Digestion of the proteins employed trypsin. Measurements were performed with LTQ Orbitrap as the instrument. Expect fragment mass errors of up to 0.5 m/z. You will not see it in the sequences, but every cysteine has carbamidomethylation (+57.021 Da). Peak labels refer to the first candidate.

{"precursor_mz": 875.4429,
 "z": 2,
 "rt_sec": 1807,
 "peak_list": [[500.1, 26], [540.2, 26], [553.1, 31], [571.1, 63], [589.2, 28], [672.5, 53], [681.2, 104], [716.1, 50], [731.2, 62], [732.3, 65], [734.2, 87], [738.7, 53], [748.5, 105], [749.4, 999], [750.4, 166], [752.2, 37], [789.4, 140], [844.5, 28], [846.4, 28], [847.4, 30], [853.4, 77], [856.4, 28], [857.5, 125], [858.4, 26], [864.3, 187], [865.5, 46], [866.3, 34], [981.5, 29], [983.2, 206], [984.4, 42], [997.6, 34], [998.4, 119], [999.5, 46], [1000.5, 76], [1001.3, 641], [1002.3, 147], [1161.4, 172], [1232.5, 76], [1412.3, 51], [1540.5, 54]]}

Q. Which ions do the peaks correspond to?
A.
749.4	y7
864.3	y8
998.4	y9
1161.4	y10
1232.5	y11
681.2	y12^2+
738.7	y13^2+
789.4	y14^2+
589.2	b6
752.2	b7
1001.3	b9
1540.5	b14
731.2	y7-18
732.3	y7-17
846.4	y8-18
981.5	y9-17
500.1	b5-18
571.1	b6-18
734.2	b7-18
983.2	b9-18
750.4	y7 iso1
865.5	y8 iso1
999.5	y9 iso1
1002.3	b9 iso1

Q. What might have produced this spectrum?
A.
* TATDEAYK[+6.0201]DPSNLQGK[+6.0201], very high, 99%

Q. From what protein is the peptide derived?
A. Spectrin alpha chain, non-erythrocytic 1 (Sptan1, P16546), residues 595 to 610.

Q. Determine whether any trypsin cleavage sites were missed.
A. Zero.

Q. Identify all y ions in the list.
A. y7, y8, y9, y10, y11, y12, y13 and y14.

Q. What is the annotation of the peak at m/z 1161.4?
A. m/z: 1161.4 | Ion: y10 | Description: the last 10 residues (YKDPSNLQGK), charge 1+